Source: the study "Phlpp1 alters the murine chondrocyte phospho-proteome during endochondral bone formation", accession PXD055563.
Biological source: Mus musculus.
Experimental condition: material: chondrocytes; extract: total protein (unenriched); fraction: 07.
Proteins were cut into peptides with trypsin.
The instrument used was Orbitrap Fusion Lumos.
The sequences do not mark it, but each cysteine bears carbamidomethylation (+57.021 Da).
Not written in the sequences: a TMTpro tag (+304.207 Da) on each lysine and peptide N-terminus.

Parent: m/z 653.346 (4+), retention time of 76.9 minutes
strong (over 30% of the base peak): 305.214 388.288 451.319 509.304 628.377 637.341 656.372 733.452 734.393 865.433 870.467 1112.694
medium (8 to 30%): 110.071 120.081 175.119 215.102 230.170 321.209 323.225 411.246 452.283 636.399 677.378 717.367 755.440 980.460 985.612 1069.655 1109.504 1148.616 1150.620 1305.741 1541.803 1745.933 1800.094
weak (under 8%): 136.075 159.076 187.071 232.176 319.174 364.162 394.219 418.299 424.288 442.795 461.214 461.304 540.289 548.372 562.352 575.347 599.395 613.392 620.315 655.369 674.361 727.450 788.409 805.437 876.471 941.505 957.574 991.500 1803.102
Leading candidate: FGFVDAQKEDMPPEHVR, 99%
Modified residues: only the fixed ones | Formula: C105[13C]14H182N26[15N]4O33S | Monoisotopic mass: 2609.3557 Da | Share of listed intensity explained: 63% | Bond coverage: 15 of 16 | Source protein: Pre-mRNA-processing-splicing factor 8 (Prpf8, Q99PV0) | Location: 51-67 | Protein's organism: Mus musculus | Residues the ladder does not order: H15-V16
Identified fragments: 110.07 imm H, 120.08 imm F, 159.08 internal DA-CO, 175.12 y1, 187.07 internal DA, 215.10 internal VD, 305.21 whole tag, 319.17 y5++, 364.16 internal PEH, 394.22 y3-NH3, 411.25 y3, 424.29 a1, 452.28 b1, 461.21 internal PPEH, 509.30 b2, 540.29 y4, 562.35 internal KE, 620.32 y5-NH3, 628.38 a3, 637.34 y5, 656.37 b3, 677.38 internal KED, 717.37 y6-NH3, 727.45 a4, 734.39 y6, 755.44 b4, 805.44 internal QKED, 865.43 y7, 870.47 b5, 941.51 b6, 980.46 y8, 1109.50 y9, 1541.80 y10, 1745.93 b10